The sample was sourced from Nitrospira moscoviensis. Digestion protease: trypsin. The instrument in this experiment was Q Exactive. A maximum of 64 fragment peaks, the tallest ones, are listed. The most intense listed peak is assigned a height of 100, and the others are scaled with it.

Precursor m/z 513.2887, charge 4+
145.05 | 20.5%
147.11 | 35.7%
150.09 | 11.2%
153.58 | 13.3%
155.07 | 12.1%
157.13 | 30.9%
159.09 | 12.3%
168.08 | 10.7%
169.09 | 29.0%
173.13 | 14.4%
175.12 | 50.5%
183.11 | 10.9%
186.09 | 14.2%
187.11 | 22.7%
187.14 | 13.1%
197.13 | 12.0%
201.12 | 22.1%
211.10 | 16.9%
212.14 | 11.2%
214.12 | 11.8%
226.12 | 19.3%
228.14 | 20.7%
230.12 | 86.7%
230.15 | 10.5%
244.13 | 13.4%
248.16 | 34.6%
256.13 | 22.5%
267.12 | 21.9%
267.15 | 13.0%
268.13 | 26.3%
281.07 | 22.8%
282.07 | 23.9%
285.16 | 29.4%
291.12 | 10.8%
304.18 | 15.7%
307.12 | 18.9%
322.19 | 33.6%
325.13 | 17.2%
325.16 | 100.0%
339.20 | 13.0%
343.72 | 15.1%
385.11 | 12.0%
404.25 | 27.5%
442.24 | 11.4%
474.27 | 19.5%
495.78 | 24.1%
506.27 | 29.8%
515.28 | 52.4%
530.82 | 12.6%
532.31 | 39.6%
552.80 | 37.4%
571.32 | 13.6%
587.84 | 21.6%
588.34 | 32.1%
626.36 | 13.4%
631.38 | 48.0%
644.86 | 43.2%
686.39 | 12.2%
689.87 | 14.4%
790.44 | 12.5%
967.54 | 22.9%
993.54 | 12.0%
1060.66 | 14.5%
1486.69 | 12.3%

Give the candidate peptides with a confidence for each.
1. ALHGLVRAELNNMVQGVTK	99%

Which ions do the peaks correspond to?
147.11 y1 | 157.13 a2 | 230.15 y2-H2O | 248.16 y2 | 285.16 int. VQG | 304.18 b3-H2O | 322.19 b3 | 404.25 y4 | 474.27 b9++ | 515.28 y5-NH3 | 530.82 b10++ | 532.31 y5 | 587.84 b11++ | 631.38 y6 | 644.86 b12++

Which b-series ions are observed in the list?
b3, b9, b10, b11 and b12.

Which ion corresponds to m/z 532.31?
Ion y5 is the peak at m/z 532.31: the last 5 residues (QGVTK), charge 1+.